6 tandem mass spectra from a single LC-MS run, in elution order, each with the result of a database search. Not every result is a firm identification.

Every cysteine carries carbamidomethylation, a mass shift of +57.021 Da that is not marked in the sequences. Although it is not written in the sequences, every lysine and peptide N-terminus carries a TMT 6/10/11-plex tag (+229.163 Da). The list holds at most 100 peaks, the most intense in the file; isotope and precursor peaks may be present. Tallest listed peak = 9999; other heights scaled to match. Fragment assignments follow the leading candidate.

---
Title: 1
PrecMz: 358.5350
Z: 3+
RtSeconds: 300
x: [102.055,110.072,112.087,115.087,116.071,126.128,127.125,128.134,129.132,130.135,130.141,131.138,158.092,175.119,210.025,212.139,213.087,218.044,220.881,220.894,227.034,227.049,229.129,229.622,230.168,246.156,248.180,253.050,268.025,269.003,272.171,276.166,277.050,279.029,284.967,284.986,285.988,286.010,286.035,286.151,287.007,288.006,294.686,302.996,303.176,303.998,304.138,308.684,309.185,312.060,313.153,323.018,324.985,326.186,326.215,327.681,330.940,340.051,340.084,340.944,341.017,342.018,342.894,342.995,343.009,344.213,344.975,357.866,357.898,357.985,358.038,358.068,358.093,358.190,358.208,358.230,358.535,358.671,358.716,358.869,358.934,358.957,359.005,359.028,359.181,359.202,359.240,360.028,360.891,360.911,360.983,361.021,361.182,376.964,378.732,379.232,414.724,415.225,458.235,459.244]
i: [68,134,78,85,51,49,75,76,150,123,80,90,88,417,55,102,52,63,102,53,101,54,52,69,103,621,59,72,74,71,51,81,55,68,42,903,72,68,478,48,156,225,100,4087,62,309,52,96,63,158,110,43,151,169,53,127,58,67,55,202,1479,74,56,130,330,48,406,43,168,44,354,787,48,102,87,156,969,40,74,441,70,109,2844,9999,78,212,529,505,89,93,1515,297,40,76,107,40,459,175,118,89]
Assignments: 358.535 [parent(3+)]; 246.156 [y2]; 414.724 [b5(2+)]; 358.869 [parent(3+) iso1]; 175.119 [y1]; 415.225 [b5(2+) iso1]; 129.132 [reporter ion]; 130.135 [reporter ion]; 458.235 [y4]; 230.168 [cleaved tag]; 308.684 [b3(2+)]; 131.138 [reporter ion]; 158.092 [y1-17]; 130.141 [reporter ion]; 112.087 [immonium R-17]; 128.134 [reporter ion]; 127.125 [reporter ion]; 229.622 [y4(2+)]; 102.055 [immonium E]; 309.185 [b3(2+) iso1]; 229.129 [y2-17]; 126.128 [reporter ion]; 361.182 [y3]
Suggested sequence: RTEPDAR
Confidence: moderate, 80%
Runners-up: another sequence or form (very weak, 20%)
Neutral mass: 1072.583 Da

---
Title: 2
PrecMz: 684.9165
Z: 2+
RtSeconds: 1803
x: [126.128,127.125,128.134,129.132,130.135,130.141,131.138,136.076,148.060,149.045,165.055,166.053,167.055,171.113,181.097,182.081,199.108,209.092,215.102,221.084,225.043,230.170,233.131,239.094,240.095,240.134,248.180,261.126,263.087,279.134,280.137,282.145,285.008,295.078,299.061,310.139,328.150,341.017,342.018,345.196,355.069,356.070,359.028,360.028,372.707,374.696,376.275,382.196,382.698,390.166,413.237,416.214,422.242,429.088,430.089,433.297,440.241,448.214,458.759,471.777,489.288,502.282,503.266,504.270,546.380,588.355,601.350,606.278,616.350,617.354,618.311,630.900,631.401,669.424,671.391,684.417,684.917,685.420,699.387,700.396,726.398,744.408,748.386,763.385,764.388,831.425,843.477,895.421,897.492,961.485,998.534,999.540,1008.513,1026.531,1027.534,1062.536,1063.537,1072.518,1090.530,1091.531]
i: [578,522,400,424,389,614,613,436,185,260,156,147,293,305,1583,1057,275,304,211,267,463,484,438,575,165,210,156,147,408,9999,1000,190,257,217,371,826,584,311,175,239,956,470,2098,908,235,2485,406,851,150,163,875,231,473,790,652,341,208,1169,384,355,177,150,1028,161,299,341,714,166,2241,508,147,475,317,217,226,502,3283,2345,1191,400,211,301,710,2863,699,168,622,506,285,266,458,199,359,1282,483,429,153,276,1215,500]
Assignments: 684.917 [parent(2+)]; 685.420 [parent(2+) iso1]; 130.141 [reporter ion]; 131.138 [reporter ion]; 126.128 [reporter ion]; 127.125 [reporter ion]; 230.170 [cleaved tag]; 129.132 [reporter ion]; 376.275 [y1]; 128.134 [reporter ion]; 130.135 [reporter ion]; 433.297 [y2]; 345.196 [b1]; 669.424 [y4]
Suggested sequence: DILEHVGK
Confidence: strong, 90%
Monoisotopic mass: 1367.8178 Da
Bonds covered: 4 of 7
From protein: ABC transporter ATP-binding protein (DQK91_11760, A0A6P1ZJG6)
Location: 234-241
Neutral mass: 1367.818 Da
Apparently also in the isolation window: ASNVM[+15.9949]M[+15.9949]IVDE [z=2] - 148.060 [y1]; 263.087 [y2]; 502.282 [b3]; 601.350 [b4]; 748.386 [b5]; 895.421 [b6]

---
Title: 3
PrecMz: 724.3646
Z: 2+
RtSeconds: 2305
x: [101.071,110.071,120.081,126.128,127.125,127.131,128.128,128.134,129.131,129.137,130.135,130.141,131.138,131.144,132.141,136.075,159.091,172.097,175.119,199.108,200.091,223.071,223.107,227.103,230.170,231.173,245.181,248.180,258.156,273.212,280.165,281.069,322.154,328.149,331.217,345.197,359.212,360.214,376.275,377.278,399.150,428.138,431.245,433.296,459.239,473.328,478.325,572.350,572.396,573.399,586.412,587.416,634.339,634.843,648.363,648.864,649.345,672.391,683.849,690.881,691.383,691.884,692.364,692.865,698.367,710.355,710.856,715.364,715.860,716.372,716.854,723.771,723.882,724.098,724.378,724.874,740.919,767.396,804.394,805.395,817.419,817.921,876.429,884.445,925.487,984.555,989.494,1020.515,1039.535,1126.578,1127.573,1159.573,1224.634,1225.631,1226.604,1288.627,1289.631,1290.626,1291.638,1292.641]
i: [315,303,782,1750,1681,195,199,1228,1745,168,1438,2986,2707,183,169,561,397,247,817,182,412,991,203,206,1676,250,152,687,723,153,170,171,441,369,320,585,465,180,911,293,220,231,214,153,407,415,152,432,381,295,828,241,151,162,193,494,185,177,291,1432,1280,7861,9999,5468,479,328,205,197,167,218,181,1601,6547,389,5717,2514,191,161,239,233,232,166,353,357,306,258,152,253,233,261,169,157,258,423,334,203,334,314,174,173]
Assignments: 692.364 [parent-64(2+)]; 692.865 [parent-64(2+) iso1]; 130.141 [reporter ion]; 131.138 [reporter ion]; 126.128 [reporter ion]; 129.131 [reporter ion]; 127.125 [reporter ion]; 230.170 [cleaved tag]; 130.135 [reporter ion]; 128.134 [reporter ion]; 175.119 [y1]; 258.156 [y2-64]; 345.197 [b1]; 698.367 [b5]; 322.154 [y2]; 459.239 [b2]; 159.091 [immonium W]; 884.445 [b6]; 925.487 [y8-64]; 1126.578 [b8]; 231.173 [cleaved tag iso1]; 1039.535 [y9-64]; 431.245 [a2]; 128.128 [reporter ion]; 715.364 [parent-18(2+)]; 127.131 [reporter ion]; 131.144 [reporter ion]; 1127.573 [b8 iso1]; 132.141 [reporter ion iso1]; 129.137 [reporter ion]; 715.860 [parent-18(2+) iso1]; 989.494 [y8]
Suggested sequence: DNPAAWLEM[+15.9949]R
Confidence: strong, 90%
Monoisotopic mass: 1446.7128 Da
Bonds covered: 6 of 9
Neutral mass: 1446.715 Da

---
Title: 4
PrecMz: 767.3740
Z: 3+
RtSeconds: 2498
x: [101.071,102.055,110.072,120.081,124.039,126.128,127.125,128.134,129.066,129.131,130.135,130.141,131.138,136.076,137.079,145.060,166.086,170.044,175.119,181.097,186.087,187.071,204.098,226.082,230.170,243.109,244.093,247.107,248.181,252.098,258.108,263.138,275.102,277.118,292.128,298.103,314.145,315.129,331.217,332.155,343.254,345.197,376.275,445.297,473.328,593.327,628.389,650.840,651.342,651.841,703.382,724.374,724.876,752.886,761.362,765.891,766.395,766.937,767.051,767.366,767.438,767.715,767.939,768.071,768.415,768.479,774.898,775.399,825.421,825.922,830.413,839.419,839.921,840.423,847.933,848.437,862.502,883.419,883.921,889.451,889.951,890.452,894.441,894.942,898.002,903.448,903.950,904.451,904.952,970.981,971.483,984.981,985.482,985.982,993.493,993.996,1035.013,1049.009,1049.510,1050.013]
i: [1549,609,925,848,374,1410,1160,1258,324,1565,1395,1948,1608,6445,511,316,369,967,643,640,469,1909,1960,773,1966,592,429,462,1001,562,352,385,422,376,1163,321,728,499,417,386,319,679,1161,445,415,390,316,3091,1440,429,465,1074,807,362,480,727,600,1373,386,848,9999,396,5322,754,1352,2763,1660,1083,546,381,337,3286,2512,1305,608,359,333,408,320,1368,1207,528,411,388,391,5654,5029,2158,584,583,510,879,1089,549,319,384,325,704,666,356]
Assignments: 136.076 [immonium Y]; 903.448 [b13(2+)]; 903.950 [b13(2+) iso1]; 839.419 [b12(2+)]; 650.840 [b9(2+)]; 839.921 [b12(2+) iso1]; 904.451 [b13(2+) iso2]; 230.170 [cleaved tag]; 204.098 [y2]; 130.141 [reporter ion]; 187.071 [y2-17]; 774.898 [b11(2+)]; 131.138 [reporter ion]; 129.131 [reporter ion]; 101.071 [immonium Q]; 651.342 [b9(2+) iso1]; 126.128 [reporter ion]; 130.135 [reporter ion]; 840.423 [b12(2+) iso2]; 128.134 [reporter ion]; 292.128 [internal QY]; 127.125 [reporter ion]; 985.482 [b14(2+) iso1]; 775.399 [b11(2+) iso1]; 724.374 [b10(2+)]; 984.981 [b14(2+)]; 120.081 [immonium F]; 767.366 [parent(3+)]; 724.876 [b10(2+) iso1]; 314.145 [y3-18]; 1049.009 [b15(2+)]; 345.197 [b1]; 1049.510 [b15(2+) iso1]; 102.055 [immonium E]; 243.109 [internal QN]; 904.952 [b13(2+) iso3]; 985.982 [b14(2+) iso2]; 137.079 [immonium Y iso1]; 315.129 [y3-17]; 761.362 [parent-18(3+)]; 186.087 [y2-18]; 651.841 [b9(2+) iso2]; 894.441 [b13-18(2+)]; 593.327 [b8(2+)]; 894.942 [b13-18(2+) iso1]; 332.155 [y3]; 1050.013 [b15(2+) iso2]; 258.108 [internal EQ]; 830.413 [b12-18(2+)]; 862.502 [b5]
Suggested sequence: DFLTRPPEDFTEQYQNA
Confidence: very strong, 99%
Monoisotopic mass: 2299.0960 Da
Bonds covered: 10 of 16
From protein: Type IV pili twitching motility protein PilT (DQK91_14975, A0A6P1ZDP4)
Location: 348-364
Neutral mass: 2299.100 Da

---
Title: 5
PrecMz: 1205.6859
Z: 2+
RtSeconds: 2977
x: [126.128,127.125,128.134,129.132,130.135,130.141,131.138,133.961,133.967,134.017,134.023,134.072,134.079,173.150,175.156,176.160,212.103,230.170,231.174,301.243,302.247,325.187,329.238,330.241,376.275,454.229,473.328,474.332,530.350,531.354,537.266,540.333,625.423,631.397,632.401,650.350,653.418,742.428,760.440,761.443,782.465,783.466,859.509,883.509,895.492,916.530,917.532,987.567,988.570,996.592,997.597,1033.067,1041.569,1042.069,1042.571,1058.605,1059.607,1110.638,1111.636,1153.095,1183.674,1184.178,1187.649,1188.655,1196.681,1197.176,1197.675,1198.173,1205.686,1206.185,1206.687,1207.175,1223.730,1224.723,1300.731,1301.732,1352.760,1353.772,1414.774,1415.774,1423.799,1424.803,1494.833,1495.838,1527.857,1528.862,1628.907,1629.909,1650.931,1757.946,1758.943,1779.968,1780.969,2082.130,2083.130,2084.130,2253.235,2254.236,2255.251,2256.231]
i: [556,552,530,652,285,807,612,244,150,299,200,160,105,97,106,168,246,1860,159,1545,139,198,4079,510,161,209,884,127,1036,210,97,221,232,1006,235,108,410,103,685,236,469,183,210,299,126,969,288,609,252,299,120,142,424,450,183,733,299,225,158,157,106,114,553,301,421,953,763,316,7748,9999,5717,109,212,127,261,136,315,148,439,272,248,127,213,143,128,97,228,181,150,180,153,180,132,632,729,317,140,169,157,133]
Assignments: 1206.185 [parent(2+) iso1]; 1205.686 [parent(2+)]; 1206.687 [parent(2+) iso2]; 329.238 [b1]; 230.170 [cleaved tag]; 301.243 [a1]; 530.350 [y3]; 631.397 [y4]; 916.530 [y7]; 1197.176 [parent-17(2+)]; 473.328 [y2]; 130.141 [reporter ion]; 1197.675 [parent-17(2+) iso1]; 1058.605 [y9]; 2083.130 [y18 iso1]; 760.440 [y5]; 129.132 [reporter ion]; 2082.130 [y18]; 131.138 [reporter ion]; 987.567 [y8]; 126.128 [reporter ion]; 1187.649 [y10]; 127.125 [reporter ion]; 128.134 [reporter ion]; 330.241 [b1 iso1]; 782.465 [b5]; 1042.069 [y18(2+) iso1]; 1414.774 [y12]; 1041.569 [y18(2+)]; 1196.681 [parent-18(2+)]; 653.418 [b4]; 2084.130 [y18 iso2]; 1198.173 [parent-17(2+) iso2]; 1352.760 [b10]; 1188.655 [y10 iso1]; 996.592 [b7]; 1059.607 [y9 iso1]; 883.509 [b6]; 917.532 [y7 iso1]; 130.135 [reporter ion]; 1415.774 [y12 iso1]; 1300.731 [y11]; 988.570 [y8 iso1]; 1423.799 [b11]; 212.103 [internal PN]; 761.443 [y5 iso1]; 632.401 [y4 iso1]; 625.423 [a4]; 1628.907 [y14]; 1110.638 [b8]; 540.333 [b3]; 1494.833 [b12]; 1223.730 [b9]; 531.354 [y3 iso1]; 859.509 [y6]; 454.229 [internal PNIE]; 325.187 [internal PNI]; 1042.571 [y18(2+) iso2]; 783.466 [b5 iso1]; 1629.909 [y14 iso1]; 1757.946 [y15]; 1779.968 [b15]; 376.275 [y1]; 231.174 [cleaved tag iso1]; 1111.636 [b8 iso1]; 1758.943 [y15 iso1]; 1650.931 [b14]; 1353.772 [b10 iso1]; 1495.838 [b12 iso1]; 302.247 [a1 iso1]; 1301.732 [y11 iso1]; 1780.969 [b15 iso1]; 1527.857 [y13]; 474.332 [y2 iso1]; 1224.723 [b9 iso1]; 1424.803 [b11 iso1]; 997.597 [b7 iso1]; 742.428 [y5-18]; 1528.862 [y13 iso1]
Suggested sequence: VPNIETLNLEAAGVETGPK
Confidence: very strong, 99%
Monoisotopic mass: 2409.3521 Da
Bonds covered: 17 of 18
Neutral mass: 2409.357 Da

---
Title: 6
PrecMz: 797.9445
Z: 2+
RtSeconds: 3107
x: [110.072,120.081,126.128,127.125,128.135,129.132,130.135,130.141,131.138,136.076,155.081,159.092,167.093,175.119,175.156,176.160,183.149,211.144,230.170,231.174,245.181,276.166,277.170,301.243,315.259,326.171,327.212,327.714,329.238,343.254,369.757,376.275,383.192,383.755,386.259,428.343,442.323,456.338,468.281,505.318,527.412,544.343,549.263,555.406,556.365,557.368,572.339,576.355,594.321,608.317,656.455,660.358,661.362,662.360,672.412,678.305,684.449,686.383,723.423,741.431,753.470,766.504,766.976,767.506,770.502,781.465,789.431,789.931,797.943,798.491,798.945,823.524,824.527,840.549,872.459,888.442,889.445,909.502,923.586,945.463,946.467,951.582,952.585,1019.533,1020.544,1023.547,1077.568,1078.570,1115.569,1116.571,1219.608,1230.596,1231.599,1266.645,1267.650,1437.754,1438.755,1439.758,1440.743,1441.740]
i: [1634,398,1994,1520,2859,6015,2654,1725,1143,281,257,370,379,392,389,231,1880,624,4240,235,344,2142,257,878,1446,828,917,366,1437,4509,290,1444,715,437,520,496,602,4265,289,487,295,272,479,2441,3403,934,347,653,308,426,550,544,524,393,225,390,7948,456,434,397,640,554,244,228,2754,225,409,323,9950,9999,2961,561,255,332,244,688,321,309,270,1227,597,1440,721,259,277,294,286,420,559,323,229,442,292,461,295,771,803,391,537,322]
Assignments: 797.943 [parent(2+)]; 129.132 [reporter ion]; 230.170 [cleaved tag]; 128.135 [reporter ion]; 130.135 [reporter ion]; 126.128 [reporter ion]; 130.141 [reporter ion]; 127.125 [reporter ion]; 376.275 [y1]; 329.238 [b1]; 131.138 [reporter ion]; 301.243 [a1]; 576.355 [y3]; 386.259 [b2]; 505.318 [y2]; 1266.645 [y8]; 686.383 [b4]; 723.423 [y4]; 789.431 [parent-17(2+)]; 120.081 [immonium F]; 159.092 [immonium W]; 572.339 [b3]; 789.931 [parent-17(2+) iso1]; 909.502 [y5]; 1267.650 [y8 iso1]; 1023.547 [y6]; 1020.544 [b6 iso1]; 544.343 [a3]; 1019.533 [b6]; 872.459 [b5]; 231.174 [cleaved tag iso1]; 1219.608 [b8]
Suggested sequence: VGWNWFAEK
Confidence: strong, 90%
Monoisotopic mass: 1593.8709 Da
Bonds covered: 8 of 8
From protein: Tripartite tricarboxylate transporter substrate binding protein (DQK91_05190, A0A6P1ZKE3)
Location: 76-84
Neutral mass: 1593.874 Da

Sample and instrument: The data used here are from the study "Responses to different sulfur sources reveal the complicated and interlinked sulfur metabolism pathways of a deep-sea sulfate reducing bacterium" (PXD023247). Species sampled: Oceanidesulfovibrio marinus. Recorded for this sample: run type: fraction series; strain: CS1; material: cells. Protease: trypsin. Instrument: Q Exactive Plus, HCD.